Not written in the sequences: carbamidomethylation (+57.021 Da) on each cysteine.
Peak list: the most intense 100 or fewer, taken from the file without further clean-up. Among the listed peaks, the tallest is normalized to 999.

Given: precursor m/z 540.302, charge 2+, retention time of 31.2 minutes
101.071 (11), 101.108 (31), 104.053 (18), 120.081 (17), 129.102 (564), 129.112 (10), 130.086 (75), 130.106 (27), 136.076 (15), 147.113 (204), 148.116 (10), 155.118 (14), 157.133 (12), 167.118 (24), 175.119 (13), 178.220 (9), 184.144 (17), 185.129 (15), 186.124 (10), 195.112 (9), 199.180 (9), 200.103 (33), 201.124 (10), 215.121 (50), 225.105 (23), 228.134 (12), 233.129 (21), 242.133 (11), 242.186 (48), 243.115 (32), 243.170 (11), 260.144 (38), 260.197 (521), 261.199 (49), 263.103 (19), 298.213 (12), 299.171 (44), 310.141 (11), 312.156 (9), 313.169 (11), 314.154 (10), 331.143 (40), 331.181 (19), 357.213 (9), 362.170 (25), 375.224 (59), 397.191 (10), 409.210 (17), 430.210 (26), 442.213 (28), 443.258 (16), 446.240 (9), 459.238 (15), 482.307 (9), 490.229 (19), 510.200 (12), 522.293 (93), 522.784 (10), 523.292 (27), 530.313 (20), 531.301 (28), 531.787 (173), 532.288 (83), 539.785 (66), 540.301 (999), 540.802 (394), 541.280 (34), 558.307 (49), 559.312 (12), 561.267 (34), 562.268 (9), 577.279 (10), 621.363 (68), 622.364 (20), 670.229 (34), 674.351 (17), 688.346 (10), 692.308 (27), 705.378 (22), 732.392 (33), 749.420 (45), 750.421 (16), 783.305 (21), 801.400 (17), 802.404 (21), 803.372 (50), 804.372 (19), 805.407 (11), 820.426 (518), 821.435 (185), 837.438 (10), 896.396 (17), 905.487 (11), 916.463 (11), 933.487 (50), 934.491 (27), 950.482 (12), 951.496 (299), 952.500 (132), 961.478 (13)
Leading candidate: KMAQVFDLK
Confidence: very high
Not ruled out: none close
Mods: none
Molecular formula: C49H82N12O13S
Theoretical neutral mass: 1078.5845 Da
Matched intensity: 77%
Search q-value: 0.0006
Stretches of unproven order: none
Labelled peaks: precursor++ (540.301); y_1-H2O (129.102); y_2 (260.197); precursor++ iso1 (540.802); y_8 (951.496); y_1 (147.113); precursor-NH3++ (531.787); y_8 iso1 (952.500); y_4 (522.293); precursor-NH3++ iso1 (532.288); y_1-NH3 (130.086); y_5 (621.363); y_3 (375.224); b_7-NH3 (803.372); b_8 (933.487); y_2 iso1 (261.199); b_5 (558.307); y_2-H2O (242.186); y_6 (749.420); internal-AQV (299.171); internal-MAQ (331.143); b_2 (260.144); y_6-NH3 (732.392); internal-AQ (200.103); b_2-NH3 (243.115); a_1 (101.108); b_4-NH3 (442.213); precursor-H2O++ (531.301); b_8 iso1 (934.491); y_4 iso1 (523.292); y_1-H2O iso1 (130.106); internal-MAQV (430.210); internal-VFD (362.170); b_6 (705.378); y_5 iso1 (622.364); a_5 (530.313); b_7-NH3 iso1 (804.372); internal-QVFD (490.229); b_3 (331.181); internal-FD (263.103); M immonium (104.053); F immonium (120.081); y_6 iso1 (750.421); b_4 (459.238); b_5 iso1 (559.312); internal-QV (228.134); a_8 (905.487); y_2-NH3 (243.170); b_8-NH3 (916.463); Q immonium (101.071); b_3-H2O (313.169); b_2-H2O (242.133); b_3-NH3 (314.154); y_1 iso1 (148.116); b_6-NH3 (688.346); y_3-H2O (357.213); internal-AQVF (446.240)

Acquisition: Sample conditions: run type: standard; material: synthetic tryptic peptide pool. These are HCD spectra acquired on Orbitrap Fusion ETD. These are synthetic peptides, not a digest.